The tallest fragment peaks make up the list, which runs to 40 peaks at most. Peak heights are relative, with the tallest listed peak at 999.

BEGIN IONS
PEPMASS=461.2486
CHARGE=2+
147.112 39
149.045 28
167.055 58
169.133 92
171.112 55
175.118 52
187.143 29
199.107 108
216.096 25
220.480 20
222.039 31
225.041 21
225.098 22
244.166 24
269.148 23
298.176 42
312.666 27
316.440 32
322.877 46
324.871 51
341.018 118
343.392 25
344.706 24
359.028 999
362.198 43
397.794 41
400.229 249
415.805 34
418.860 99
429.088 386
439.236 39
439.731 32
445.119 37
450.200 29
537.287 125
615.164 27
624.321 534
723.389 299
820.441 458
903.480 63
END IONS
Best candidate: TPVSHPQR
Assignment confidence: 0.99
Modified residues: none
Formula: C39H64N14O12
Theoretical neutral mass: 920.4828 Da
Mass error: -0.2 ppm
Backbone bonds with an ion: 6 of 7
Protein's organism: Homo sapiens
Precursor neutral mass: 920.483 Da
Order not fixed by the main ion series: P6-Q7
Interpreted peaks:
624.321: y5
820.441: y7
723.389: y6
400.229: y3
537.287: y4
199.107: b2
171.112: a2
175.118: y1
362.198: y6^2+
298.176: b3
312.666: y5^2+
269.148: y4^2+
225.098: int. SH

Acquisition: organism=Homo sapiens. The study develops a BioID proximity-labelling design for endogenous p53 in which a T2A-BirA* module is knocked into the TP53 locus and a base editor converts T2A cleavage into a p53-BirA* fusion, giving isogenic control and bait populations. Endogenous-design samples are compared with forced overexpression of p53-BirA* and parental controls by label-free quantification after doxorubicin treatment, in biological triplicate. The sample: strain: HCT116; material: cells; treatment: doxorubicin and biotin; dose: doxorubicin 1 µM; biotin 50 µM; time: 24 h; medium: McCoy's 5A with dialyzed FBS; extract: streptavidin enrichment of biotinylated proteins. Protease for the digest: trypsin. Instrument | Q Exactive. Where isotope peaks gave a fragment's charge, it was converted to its singly charged m/z.